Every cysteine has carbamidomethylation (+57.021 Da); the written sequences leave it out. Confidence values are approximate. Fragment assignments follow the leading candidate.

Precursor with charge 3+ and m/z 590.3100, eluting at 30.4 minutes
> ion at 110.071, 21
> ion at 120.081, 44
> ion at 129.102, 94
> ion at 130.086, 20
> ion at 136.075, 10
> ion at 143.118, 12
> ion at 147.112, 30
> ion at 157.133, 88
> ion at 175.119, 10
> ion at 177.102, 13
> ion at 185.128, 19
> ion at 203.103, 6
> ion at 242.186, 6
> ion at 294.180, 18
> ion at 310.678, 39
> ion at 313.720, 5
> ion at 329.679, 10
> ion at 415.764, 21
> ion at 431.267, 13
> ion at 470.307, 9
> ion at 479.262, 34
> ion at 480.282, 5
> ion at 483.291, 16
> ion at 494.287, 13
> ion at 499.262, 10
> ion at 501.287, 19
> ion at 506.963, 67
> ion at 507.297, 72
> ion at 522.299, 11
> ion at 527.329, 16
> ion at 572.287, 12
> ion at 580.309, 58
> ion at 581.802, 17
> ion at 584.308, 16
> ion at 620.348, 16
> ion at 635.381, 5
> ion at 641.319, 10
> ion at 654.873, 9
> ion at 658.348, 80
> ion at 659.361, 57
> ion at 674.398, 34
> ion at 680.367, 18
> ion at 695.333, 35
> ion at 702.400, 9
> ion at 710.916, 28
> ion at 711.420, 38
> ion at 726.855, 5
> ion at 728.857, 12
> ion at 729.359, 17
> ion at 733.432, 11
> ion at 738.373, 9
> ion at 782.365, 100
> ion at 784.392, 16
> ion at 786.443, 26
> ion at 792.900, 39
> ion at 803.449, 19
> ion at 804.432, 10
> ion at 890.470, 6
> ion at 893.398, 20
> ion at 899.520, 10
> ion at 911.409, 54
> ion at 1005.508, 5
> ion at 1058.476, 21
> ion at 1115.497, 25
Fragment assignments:
mz,ion
147.11,y1 +K
294.18,y2 +F
479.26,y5 +GGA
580.31,y6 +T
695.33,y7 +D
782.37,y8 +S
911.41,y9 +E
1058.48,y10 +F
1115.50,y11 +G
738.37,b14^2
129.10,y1-H2O
130.09,y1-NH3
893.40,y9-H2O
729.36,b14-H2O^2
584.31,precursor-H2O^3
120.08,imm F
ID: KRRNVGFESDTGGAFK, probability 90%
Molecular formula: C76H121N25O24 | Precursor mass error: +3.7 ppm | Species: Homo sapiens | Precursor neutral mass: 1767.908 Da | Order not shown by the fragments: K1-V5, G12-A14

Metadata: Sampled organism(s): Homo sapiens. Fragmentation by HCD.